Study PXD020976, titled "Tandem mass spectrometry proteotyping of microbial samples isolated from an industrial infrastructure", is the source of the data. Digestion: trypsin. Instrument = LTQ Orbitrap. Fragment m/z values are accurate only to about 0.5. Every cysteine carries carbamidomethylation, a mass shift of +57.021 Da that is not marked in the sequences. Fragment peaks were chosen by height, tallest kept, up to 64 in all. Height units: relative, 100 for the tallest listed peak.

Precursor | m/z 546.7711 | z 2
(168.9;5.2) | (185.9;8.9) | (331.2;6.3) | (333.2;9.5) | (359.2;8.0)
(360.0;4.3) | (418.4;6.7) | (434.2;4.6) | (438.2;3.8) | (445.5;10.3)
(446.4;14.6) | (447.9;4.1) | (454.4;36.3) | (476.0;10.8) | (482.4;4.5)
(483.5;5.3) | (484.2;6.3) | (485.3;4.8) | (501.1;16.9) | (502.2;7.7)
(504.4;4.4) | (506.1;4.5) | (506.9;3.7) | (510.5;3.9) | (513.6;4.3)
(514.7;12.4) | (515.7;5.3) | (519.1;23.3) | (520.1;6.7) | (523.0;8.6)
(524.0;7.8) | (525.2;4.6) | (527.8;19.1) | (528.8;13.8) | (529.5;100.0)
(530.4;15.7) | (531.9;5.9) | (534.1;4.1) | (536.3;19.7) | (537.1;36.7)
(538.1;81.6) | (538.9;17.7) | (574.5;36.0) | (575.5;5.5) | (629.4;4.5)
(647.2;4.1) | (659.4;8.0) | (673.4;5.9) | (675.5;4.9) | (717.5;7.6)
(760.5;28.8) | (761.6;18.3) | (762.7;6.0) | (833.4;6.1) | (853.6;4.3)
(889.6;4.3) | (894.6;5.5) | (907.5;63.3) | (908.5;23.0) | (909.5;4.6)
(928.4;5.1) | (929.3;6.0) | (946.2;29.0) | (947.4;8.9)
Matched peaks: 331.2 [y3] | 446.4 [y4] | 574.5 [y5] | 673.4 [y6] | 760.5 [y7] | 907.5 [y8] | 454.4 [y8²⁺] | 185.9 [b2] | 333.2 [b3] | 519.1 [b5] | 647.2 [b6] | 833.4 [b8] | 946.2 [b9] | 889.6 [y8-H2O] | 501.1 [b5-H2O] | 629.4 [b6-H2O] | 928.4 [b9-H2O] | 538.1 [precursor-H2O²⁺] | 520.1 [b5+i] | 575.5 [y5+i] | 761.6 [y7+i] | 908.5 [y8+i] | 947.4 [b9+i]
Best hit: GQM[+15.9949]SVQDALK 99%
Theoretical neutral mass: 1091.5281 Da; Bond coverage: 8 of 9; Precursor neutral mass: 1091.528 Da